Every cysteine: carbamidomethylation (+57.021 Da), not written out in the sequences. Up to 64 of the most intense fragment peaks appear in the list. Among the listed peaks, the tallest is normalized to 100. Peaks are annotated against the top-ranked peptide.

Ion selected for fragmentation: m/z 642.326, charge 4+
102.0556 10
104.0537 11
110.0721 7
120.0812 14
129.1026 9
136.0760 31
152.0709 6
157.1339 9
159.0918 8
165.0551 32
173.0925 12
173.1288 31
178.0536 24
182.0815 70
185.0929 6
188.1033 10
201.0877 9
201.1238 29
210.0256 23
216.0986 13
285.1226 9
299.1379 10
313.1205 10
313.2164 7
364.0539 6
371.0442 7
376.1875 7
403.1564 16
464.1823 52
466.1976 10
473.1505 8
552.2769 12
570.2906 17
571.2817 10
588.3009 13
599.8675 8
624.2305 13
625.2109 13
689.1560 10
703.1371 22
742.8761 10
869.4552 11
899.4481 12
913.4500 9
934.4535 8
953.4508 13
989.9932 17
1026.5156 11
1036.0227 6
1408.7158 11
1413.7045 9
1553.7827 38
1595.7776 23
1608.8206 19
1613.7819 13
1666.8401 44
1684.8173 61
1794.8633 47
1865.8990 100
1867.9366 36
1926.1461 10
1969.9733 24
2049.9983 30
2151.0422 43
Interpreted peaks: 182.0815 y1 +Y; 313.1205 y2 +M; 953.4508 y7; 1408.7158 y11; 1794.8633 y14 +EAW; 1865.8990 y15 +A; 989.9932 y16 2+ +I; 2049.9983 y17 +A; 2151.0422 y18 +T; 201.1238 b2 +LS; 588.3009 b6; 570.2906 b6-H2O; 571.2817 b6-NH3; 173.1288 a2; 173.0925 TA internal; 188.1033 NT-CO internal; 201.0877 AE internal; 216.0986 NT internal; 376.1875 FDL internal; 102.0556 Imm-E; 104.0537 Imm-M; 110.0721 Imm-H; 120.0812 Imm-F; 136.0760 Imm-Y; 159.0918 Imm-W
Best candidate: LSNTTAIAEAWARLDHKFDLMY
Est. probability: 90%
Alternative assignments: nothing close
Modifications: none
Share of listed intensity explained: 47%
Backbone bonds with an ion: 10 of 21
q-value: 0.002
Precursor neutral mass: 2565.275 Da
Order not shown by the fragments: L1-S2, N3-T4, E9-W11, A12-D15, H16-L20

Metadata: This one is from Homo sapiens. Sample details: material: blood plasma; extract: acetonitrile precipitation and HLB solid-phase extraction (peptides). No protease step here; the peptides were measured undigested. The mass spectrometer used for acquisition was Q Exactive.